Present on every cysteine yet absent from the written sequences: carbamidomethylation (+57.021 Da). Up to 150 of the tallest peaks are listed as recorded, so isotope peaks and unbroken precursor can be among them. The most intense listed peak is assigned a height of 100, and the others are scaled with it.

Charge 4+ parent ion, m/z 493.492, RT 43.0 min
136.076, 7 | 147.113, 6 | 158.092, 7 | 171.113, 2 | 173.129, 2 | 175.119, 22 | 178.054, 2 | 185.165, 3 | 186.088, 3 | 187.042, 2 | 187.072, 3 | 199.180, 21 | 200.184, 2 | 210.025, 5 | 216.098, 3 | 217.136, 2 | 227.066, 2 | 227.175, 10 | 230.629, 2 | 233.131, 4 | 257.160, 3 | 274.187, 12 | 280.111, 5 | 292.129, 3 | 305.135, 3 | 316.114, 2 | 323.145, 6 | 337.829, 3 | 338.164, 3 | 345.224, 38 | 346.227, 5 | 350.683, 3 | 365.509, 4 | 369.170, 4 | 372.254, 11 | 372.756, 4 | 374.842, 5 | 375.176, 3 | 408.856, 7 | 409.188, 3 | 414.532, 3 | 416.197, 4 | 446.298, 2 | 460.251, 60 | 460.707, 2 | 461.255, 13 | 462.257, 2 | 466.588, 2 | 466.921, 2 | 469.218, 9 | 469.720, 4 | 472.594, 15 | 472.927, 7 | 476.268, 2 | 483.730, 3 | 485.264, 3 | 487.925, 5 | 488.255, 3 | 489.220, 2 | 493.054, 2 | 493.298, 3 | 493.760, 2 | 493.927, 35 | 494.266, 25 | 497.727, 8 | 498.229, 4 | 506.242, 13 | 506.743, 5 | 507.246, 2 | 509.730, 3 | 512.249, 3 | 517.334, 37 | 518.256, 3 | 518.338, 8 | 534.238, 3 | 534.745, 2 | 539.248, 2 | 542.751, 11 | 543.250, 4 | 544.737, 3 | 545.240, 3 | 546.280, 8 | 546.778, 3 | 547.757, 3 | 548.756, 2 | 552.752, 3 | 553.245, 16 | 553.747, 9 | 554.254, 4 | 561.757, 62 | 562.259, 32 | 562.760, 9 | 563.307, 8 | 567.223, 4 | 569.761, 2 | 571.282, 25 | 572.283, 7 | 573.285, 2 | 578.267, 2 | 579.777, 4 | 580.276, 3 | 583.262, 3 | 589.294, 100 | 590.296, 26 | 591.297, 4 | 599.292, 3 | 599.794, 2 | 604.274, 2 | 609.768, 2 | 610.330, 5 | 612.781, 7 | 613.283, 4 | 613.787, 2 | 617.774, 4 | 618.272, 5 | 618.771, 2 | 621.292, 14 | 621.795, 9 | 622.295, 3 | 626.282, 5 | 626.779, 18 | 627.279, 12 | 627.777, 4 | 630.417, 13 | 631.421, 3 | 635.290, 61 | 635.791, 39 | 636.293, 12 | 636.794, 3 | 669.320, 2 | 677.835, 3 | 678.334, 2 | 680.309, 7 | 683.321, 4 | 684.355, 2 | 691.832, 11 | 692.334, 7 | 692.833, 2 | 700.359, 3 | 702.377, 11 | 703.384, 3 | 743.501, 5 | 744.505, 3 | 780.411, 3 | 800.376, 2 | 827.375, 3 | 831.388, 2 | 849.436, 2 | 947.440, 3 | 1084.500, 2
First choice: NAHKDHQYQFLEDAVR, 0.99
Modifications: none | Calculated monoisotopic mass: 1969.9395 Da | Explained intensity: 58% | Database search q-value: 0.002 | Source protein: Transcription intermediary factor 1-beta (TRIM28, Q13263)
Peak labels:
| m/z | ion |
|---|---|
| 175.12 | y1 |
| 274.19 | y2 |
| 345.22 | y3 |
| 460.25 | y4 |
| 230.63 | y4²⁺ |
| 589.29 | y5 |
| 702.38 | y6 |
| 186.09 | b2 |
| 323.15 | b3 |
| 831.39 | b7 |
| 416.20 | b7²⁺ |
| 497.73 | b8²⁺ |
| 561.76 | b9²⁺ |
| 374.84 | b9³⁺ |
| 635.29 | b10²⁺ |
| 691.83 | b11²⁺ |
| 257.16 | y2-NH3 |
| 571.28 | y5-H2O |
| 305.14 | b3-H2O |
| 489.22 | b8-NH3²⁺ |
| 552.75 | b9-H2O²⁺ |
| 553.25 | b9-NH3²⁺ |
| 626.28 | b10-H2O²⁺ |
| 626.78 | b10-NH3²⁺ |
| 683.32 | b11-NH3²⁺ |
| 158.09 | a2 |
| 171.11 | int. AV |
| 187.07 | int. DA |
| 292.13 | int. QY |
| 316.11 | int. EDA |
| 136.08 | immonium Y |
| 346.23 | y3 iso1 |
| 375.18 | b9³⁺ iso1 |
| 461.26 | y4 iso1 |
| 462.26 | y4 iso2 |
| 498.23 | b8²⁺ iso1 |
| 553.75 | b9-NH3²⁺ iso1 |
| 562.26 | b9²⁺ iso1 |
| 562.76 | b9²⁺ iso2 |
| 572.28 | y5-H2O iso1 |
| 573.29 | y5-H2O iso2 |
| 590.30 | y5 iso1 |
| 591.30 | y5 iso2 |
| 627.28 | b10-NH3²⁺ iso1 |
| 627.78 | b10-NH3²⁺ iso2 |
| 635.79 | b10²⁺ iso1 |
| 636.29 | b10²⁺ iso2 |
| 636.79 | b10²⁺ iso3 |
| 692.33 | b11²⁺ iso1 |
| 692.83 | b11²⁺ iso2 |
| 703.38 | y6 iso1 |

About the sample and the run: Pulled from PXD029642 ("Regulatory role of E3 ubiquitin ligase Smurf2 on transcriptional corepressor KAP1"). Organism: Homo sapiens. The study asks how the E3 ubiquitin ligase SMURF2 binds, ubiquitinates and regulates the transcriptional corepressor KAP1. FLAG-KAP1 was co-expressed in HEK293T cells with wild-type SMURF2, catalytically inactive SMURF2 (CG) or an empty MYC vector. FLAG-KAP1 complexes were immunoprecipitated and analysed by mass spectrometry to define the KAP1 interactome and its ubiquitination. The sample: strain: HEK293T; material: cells; genotype: FLAG-KAP1 overexpression. Proteolysis: trypsin. Acquired on Q Exactive with HCD.